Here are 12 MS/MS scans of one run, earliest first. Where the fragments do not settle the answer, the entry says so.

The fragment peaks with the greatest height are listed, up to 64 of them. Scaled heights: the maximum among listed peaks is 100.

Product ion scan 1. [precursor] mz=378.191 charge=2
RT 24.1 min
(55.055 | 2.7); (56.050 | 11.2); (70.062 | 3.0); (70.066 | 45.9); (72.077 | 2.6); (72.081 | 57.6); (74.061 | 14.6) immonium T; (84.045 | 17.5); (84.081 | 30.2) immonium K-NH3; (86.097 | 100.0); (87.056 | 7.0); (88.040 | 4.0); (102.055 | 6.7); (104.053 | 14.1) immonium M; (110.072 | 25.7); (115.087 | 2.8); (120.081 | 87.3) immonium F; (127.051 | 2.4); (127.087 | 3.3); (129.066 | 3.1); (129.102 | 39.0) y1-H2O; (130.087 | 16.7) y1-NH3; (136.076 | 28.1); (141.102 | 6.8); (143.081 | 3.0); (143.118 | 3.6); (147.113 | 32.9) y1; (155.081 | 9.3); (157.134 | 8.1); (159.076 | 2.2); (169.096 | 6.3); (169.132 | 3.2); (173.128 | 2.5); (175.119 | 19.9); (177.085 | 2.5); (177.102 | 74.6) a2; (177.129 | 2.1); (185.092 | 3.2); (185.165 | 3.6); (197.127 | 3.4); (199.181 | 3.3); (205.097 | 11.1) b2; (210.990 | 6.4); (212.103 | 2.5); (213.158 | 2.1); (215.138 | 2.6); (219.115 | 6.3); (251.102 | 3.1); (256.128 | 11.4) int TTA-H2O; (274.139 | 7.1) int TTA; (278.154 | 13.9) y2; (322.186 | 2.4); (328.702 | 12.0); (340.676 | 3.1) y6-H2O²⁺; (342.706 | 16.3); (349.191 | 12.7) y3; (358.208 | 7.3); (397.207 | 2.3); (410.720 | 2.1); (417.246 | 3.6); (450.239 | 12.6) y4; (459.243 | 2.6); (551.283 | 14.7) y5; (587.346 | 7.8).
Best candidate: GFTTAMK - 0.80

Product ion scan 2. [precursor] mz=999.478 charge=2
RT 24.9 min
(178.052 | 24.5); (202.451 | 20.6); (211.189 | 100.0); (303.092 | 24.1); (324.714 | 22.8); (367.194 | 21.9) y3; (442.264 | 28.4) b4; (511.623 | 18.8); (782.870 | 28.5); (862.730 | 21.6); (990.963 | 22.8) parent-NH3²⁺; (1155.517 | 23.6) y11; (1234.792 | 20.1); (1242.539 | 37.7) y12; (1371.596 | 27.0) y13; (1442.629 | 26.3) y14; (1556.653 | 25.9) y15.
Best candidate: VDKVNAESVSGSQNSEYGK - 0.90
Mods: none; Formula: C82H132N24O34

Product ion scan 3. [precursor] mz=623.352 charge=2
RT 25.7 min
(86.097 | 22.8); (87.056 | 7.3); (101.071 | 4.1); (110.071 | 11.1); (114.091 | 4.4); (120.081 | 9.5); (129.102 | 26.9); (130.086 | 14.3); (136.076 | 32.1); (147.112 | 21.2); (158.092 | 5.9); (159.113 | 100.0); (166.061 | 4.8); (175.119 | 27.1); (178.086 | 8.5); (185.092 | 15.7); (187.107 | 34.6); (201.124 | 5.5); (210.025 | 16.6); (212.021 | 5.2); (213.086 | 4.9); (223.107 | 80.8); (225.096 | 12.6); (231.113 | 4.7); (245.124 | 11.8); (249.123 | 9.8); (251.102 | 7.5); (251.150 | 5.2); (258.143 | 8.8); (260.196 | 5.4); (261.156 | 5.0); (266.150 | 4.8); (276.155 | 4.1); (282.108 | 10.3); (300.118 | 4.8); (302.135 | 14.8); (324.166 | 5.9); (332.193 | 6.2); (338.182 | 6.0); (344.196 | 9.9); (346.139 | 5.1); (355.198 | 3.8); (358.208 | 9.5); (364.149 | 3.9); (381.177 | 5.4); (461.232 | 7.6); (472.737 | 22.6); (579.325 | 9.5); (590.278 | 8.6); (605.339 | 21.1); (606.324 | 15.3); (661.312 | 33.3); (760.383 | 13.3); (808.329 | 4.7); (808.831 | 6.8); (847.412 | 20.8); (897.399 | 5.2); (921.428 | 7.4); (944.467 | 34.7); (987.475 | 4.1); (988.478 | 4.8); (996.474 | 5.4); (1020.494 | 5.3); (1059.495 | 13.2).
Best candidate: no confident match
Some peaks fit a peptide that may have been co-isolated: SVDPSVAEEANK (2+, m/z 623.30): 147.112 (y1) | 187.107 (b2) | 261.156 (y2) | 302.135 (b3) | 332.193 (y3) | 461.232 (y4) | 590.278 (y5) | 661.312 (y6) | 760.383 (y7) | 847.412 (y8) | 944.467 (y9) | 1059.495 (y10)

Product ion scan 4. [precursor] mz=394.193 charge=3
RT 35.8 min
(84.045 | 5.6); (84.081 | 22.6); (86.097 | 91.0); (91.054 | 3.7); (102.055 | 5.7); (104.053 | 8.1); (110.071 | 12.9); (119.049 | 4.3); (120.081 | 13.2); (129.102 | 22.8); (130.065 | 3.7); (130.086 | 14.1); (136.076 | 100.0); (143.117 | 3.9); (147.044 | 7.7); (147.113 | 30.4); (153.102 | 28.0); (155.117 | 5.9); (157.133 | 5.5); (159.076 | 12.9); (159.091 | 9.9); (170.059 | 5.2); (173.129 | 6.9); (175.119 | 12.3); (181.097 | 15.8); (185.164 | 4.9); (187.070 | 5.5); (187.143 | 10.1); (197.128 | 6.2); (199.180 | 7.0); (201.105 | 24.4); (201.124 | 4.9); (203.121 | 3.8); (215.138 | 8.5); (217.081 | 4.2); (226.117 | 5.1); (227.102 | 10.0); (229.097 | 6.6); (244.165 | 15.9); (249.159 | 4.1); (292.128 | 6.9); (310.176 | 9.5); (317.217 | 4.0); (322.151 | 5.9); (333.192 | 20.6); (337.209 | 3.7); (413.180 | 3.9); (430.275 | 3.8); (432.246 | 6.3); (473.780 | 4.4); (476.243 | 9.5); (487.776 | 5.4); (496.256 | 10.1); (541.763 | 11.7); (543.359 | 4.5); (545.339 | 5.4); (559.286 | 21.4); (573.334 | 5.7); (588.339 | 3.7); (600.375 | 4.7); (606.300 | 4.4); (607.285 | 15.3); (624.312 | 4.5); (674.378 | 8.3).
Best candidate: none found

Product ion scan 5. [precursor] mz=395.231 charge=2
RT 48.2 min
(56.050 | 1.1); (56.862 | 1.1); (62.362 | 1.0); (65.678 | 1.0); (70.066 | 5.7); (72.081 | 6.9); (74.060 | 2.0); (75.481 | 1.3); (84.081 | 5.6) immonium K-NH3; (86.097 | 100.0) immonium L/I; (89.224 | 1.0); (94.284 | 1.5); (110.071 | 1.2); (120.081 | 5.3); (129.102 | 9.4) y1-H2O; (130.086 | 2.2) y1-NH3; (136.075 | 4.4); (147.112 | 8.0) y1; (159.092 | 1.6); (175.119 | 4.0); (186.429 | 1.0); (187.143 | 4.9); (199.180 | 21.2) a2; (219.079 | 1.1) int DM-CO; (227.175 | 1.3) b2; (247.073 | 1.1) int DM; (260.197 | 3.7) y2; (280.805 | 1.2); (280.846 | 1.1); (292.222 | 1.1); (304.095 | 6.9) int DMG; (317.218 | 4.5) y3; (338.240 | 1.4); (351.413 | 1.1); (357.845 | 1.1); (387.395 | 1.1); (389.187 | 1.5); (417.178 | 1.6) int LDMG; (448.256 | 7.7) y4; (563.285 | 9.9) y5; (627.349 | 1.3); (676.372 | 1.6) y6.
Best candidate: LLDMGIK - 0.95
Mods: none; Formula: C35H64N8O10S

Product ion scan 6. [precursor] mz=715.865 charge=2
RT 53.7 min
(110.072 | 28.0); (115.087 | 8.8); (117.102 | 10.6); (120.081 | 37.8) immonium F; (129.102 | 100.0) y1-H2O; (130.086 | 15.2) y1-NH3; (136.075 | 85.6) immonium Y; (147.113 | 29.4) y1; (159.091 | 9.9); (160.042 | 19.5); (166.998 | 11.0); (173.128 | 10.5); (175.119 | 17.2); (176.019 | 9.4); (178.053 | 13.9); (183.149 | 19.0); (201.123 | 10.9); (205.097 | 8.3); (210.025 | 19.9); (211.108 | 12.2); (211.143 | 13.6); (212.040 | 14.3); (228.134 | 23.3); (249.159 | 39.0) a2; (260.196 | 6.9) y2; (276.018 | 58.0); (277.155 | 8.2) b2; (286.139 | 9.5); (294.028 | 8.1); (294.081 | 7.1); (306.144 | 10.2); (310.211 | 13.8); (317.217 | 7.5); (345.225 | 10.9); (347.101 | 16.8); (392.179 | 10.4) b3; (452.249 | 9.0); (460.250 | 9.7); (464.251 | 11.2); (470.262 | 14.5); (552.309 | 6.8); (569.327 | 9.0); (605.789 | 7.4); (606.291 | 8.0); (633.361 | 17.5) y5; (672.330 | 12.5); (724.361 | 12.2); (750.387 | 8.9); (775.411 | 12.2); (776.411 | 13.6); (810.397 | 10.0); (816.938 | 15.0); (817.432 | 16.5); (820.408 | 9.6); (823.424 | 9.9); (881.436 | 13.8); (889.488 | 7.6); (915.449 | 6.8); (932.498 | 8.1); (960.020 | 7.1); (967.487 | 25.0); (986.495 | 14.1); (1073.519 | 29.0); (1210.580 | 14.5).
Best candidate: YIDYKDPEFLK - 0.65

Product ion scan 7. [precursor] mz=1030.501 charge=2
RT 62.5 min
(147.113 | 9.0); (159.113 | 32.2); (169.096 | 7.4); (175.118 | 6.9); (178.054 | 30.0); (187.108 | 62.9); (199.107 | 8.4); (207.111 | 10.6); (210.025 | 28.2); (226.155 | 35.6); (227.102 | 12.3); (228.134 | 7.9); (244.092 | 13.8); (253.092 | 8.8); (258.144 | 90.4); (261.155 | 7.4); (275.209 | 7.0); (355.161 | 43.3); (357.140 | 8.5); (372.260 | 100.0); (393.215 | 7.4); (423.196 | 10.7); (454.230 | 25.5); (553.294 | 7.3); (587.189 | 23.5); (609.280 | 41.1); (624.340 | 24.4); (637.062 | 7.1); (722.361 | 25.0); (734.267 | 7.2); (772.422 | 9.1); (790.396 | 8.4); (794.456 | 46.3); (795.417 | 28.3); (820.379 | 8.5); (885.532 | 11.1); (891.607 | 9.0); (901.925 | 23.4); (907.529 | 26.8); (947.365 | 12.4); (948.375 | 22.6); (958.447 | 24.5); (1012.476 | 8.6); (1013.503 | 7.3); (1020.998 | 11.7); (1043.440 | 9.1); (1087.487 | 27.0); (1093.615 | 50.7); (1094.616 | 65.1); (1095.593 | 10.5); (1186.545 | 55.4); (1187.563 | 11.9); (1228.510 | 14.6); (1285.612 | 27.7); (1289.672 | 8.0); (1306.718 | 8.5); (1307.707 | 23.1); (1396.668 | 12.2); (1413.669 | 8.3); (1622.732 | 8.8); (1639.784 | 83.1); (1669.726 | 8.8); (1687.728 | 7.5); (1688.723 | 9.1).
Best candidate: no confident match

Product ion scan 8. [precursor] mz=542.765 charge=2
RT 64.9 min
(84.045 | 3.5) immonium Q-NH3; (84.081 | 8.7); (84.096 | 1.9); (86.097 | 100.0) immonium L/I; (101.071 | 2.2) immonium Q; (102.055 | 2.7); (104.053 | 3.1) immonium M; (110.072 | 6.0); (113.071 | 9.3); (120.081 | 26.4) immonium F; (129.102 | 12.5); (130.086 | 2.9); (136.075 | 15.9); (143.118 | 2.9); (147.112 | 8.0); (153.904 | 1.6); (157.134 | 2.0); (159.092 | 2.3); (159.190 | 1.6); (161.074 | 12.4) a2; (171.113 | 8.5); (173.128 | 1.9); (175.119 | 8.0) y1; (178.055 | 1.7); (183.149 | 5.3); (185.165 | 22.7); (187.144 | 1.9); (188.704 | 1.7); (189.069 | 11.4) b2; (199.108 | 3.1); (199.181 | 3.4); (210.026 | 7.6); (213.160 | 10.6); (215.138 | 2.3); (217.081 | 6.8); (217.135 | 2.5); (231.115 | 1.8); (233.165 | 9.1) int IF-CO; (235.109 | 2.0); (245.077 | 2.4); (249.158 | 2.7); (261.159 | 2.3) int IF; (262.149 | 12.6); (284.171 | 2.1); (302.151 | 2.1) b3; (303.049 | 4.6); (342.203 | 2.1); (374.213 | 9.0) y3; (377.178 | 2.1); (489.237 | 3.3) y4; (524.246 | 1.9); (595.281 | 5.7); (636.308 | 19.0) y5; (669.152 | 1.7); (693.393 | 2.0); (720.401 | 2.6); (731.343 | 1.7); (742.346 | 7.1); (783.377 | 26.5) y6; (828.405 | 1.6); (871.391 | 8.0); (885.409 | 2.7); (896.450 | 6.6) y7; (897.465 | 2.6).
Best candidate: GMIFFDQAR - 0.90
Mods: none; Formula: C49H73N13O13S

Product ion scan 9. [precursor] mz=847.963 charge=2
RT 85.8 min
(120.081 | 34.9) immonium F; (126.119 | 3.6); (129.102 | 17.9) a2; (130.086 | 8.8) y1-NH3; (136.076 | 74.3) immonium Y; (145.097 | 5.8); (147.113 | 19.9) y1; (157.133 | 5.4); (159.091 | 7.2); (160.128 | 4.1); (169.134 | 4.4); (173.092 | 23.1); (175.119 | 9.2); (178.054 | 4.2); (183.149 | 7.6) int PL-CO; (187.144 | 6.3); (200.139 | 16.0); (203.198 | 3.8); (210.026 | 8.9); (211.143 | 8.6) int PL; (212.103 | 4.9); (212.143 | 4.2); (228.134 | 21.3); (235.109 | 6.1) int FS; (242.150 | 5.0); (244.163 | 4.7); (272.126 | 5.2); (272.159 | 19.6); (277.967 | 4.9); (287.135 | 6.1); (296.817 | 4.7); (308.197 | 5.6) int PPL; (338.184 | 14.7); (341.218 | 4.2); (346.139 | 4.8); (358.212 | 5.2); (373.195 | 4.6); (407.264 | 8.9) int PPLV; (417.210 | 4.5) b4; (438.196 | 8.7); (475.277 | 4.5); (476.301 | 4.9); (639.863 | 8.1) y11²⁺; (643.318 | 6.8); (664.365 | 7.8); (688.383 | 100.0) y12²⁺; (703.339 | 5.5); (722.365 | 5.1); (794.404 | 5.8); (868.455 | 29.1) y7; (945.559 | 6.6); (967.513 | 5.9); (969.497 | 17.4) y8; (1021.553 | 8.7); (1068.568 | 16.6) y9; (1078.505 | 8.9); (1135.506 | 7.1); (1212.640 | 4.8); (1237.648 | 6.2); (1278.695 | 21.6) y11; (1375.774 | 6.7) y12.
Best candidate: VGYPPLVTPFSQYVK - 0.90
Mods: none; Formula: C83H123N17O21

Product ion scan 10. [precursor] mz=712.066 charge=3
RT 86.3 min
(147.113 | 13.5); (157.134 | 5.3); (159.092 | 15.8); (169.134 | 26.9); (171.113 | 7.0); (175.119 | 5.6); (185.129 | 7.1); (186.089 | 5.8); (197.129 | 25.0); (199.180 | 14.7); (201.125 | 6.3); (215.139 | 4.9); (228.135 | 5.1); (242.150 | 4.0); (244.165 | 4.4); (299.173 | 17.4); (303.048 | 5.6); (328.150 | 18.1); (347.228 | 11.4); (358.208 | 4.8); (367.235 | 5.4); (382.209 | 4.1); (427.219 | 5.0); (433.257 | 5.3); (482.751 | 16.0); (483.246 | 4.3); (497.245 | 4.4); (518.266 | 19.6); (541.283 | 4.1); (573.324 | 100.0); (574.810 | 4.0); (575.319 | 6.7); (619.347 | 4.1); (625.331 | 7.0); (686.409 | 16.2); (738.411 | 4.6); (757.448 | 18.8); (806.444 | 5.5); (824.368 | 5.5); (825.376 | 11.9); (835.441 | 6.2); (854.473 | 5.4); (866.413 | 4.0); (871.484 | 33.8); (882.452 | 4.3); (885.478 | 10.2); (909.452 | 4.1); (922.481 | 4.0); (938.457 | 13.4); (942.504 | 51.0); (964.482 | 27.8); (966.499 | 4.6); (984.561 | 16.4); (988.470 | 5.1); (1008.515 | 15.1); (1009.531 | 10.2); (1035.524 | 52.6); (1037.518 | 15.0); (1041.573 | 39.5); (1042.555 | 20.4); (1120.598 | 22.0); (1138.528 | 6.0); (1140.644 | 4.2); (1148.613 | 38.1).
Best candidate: no reliable match

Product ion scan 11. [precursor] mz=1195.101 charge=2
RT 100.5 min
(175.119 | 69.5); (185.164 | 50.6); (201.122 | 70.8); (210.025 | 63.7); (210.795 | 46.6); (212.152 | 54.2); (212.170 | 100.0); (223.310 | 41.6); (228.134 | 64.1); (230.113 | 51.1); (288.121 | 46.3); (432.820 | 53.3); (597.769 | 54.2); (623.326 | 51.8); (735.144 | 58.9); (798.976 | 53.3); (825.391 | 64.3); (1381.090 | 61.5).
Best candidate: unassigned

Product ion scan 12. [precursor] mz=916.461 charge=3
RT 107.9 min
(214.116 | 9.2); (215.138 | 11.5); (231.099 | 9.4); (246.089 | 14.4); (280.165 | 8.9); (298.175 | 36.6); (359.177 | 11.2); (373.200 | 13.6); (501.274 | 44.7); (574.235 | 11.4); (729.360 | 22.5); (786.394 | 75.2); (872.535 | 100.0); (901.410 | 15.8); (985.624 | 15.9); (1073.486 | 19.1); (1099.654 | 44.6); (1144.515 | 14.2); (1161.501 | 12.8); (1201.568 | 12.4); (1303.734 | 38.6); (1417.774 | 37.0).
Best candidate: not identified

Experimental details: Sample details: organism: human gut metagenome; material: feces; clinical group: healthy; extract: protein fraction from sequential DNA/RNA/protein extraction, in-gel tryptic digest. Peptides were produced with trypsin as the protease. Recorded on Q Exactive HF.